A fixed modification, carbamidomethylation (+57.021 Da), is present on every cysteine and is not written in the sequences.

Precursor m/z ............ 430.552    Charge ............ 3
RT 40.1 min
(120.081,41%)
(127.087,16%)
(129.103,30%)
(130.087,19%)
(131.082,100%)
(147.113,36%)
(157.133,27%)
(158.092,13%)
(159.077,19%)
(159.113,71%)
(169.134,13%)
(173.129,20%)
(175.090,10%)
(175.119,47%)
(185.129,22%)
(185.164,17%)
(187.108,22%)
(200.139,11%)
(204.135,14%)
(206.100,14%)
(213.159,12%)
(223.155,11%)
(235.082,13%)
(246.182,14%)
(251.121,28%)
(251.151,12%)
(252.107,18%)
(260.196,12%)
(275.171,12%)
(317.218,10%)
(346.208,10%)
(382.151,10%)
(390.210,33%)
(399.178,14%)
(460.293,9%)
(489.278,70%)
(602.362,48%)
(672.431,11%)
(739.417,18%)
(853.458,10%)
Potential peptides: {"SAMFNHLVSQR": 0.99}
Modifications: none; Formula: C55H88N18O16S; Calculated monoisotopic mass: 1288.6346 Da; Cleavages seen: 7 of 10; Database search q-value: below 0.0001; Source protein: tRNA pseudouridine synthase D (truD, B4F225); Measured neutral mass: 1288.634 Da; Stretches of unproven order: S1-A2, M3-F4, S9-Q10
Ions assigned:
immonium F 120.081
a2 131.082
y1-NH3 158.092
b2 159.077
internal-VS-CO 159.113
y1 175.119
internal-LV-CO 185.164
internal-VS 187.108
internal-LV 213.159
internal-HL-CO 223.155
internal-HL 251.151
internal-NH 252.107
y3 390.210
internal-FNH 399.178
y4 489.278
y5 602.362
y6 739.417
y7 853.458

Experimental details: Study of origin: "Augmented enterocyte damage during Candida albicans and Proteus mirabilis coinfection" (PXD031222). Species in the dataset: Candida albicans and Proteus mirabilis HI4320. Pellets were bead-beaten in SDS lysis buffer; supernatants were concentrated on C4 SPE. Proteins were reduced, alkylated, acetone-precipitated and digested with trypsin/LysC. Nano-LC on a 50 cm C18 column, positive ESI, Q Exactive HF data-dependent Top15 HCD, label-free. Conditions of this sample: strain: HI4320; medium: KBM cell culture medium; treatment: none (unconditioned medium); time: 5 h. Digestion enzyme: trypsin. Run on Q Exactive HF.